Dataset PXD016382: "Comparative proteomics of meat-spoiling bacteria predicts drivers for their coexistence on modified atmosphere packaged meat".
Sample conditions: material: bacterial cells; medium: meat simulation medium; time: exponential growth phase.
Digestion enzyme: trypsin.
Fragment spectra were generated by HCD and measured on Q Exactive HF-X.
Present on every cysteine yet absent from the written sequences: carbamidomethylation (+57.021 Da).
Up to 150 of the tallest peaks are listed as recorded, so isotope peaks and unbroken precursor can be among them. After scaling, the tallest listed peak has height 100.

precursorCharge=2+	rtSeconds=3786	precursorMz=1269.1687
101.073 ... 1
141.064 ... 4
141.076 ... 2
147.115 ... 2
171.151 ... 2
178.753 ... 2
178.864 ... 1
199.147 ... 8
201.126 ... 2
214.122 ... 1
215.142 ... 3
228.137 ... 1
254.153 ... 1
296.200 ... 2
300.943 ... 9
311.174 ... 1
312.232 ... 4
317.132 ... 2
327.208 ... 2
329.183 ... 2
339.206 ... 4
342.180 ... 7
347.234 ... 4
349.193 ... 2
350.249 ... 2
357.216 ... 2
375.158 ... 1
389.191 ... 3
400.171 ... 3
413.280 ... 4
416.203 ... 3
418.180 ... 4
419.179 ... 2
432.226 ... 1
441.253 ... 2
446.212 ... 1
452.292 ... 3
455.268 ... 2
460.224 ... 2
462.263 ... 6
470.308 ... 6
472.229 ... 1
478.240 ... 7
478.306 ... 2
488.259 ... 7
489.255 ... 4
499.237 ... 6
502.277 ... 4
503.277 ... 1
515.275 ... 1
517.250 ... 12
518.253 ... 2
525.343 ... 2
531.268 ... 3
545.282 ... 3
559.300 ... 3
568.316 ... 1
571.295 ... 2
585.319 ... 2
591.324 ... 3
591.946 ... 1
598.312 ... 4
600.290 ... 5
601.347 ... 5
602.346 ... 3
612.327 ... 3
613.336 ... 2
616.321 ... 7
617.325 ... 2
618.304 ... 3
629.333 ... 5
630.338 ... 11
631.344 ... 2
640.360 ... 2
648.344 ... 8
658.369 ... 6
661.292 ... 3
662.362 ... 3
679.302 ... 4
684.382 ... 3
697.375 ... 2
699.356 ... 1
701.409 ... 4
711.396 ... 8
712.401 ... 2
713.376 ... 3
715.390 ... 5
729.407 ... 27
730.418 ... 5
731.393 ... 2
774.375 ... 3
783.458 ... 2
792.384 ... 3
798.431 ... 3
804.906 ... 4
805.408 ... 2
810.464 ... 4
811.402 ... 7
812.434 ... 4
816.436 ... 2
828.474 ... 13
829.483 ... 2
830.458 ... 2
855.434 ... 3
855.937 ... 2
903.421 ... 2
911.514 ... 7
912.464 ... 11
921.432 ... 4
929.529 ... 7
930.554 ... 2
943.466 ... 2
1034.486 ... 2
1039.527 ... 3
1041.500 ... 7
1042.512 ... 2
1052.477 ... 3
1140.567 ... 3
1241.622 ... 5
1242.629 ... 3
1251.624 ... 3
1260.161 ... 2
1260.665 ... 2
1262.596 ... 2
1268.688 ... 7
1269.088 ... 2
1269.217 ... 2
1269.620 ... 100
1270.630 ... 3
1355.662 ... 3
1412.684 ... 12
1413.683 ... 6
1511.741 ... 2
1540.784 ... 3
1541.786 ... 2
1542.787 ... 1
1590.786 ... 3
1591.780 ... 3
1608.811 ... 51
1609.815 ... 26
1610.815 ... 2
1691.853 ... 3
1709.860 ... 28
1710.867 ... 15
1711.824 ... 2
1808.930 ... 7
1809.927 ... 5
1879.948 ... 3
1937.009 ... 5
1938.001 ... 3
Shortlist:
1. VVITGMGAVTPVGNTVETYWDSLK: confident
PTMs: none
Formula: C114H181N27O36S
Theoretical neutral mass: 2536.2883 Da
Error: +13.6 ppm
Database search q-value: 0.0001
Observed mass: 2536.323 Da
Stretches of unproven order: S22-L23
Fragment annotation: 147.115 is y1 | 347.234 is y3 | 462.263 is y4 | 648.344 is y5 | 811.402 is y6 | 912.464 is y7 | 1041.500 is y8 | 1140.567 is y9 | 1241.622 is y10 | 1355.662 is y11 | 1412.684 is y12 | 1511.741 is y13 | 1608.811 is y14 | 804.906 is y14 2+ | 1709.860 is y15 | 855.434 is y15 2+ | 1808.930 is y16 | 1879.948 is y17 | 1937.009 is y18 | 199.147 is b2 | 312.232 is b3 | 413.280 is b4 | 470.308 is b5 | 601.347 is b6 | 658.369 is b7 | 729.407 is b8 | 828.474 is b9 | 929.529 is b10 | 630.338 is y5-H2O | 1590.786 is y14-H2O | 1691.853 is y15-H2O | 452.292 is b5-H2O | 640.360 is b7-H2O | 711.396 is b8-H2O | 810.464 is b9-H2O | 911.514 is b10-H2O | 171.151 is a2 | 701.409 is a8 | 1260.161 is parent-H2O 2+ | 201.126 is internal VT | 215.142 is internal IT | 228.137 is internal GAV | 254.153 is internal PVG | 317.132 is internal GMGA | 568.316 is internal PVGNTV | 602.346 is b6 iso1 | 631.344 is y5-H2O iso1 | 712.401 is b8-H2O iso1 | 805.408 is y14 2+ iso1 | 829.483 is b9 iso1 | 855.937 is y15 2+ iso1 | 1042.512 is y8 iso1 | 1242.629 is y10 iso1 | 1260.665 is parent-H2O 2+ iso1 | 1413.683 is y12 iso1 | 1591.780 is y14-H2O iso1 | 1609.815 is y14 iso1 | 1610.815 is y14 iso2 | 1710.867 is y15 iso1 | 1809.927 is y16 iso1 | 1938.001 is y18 iso1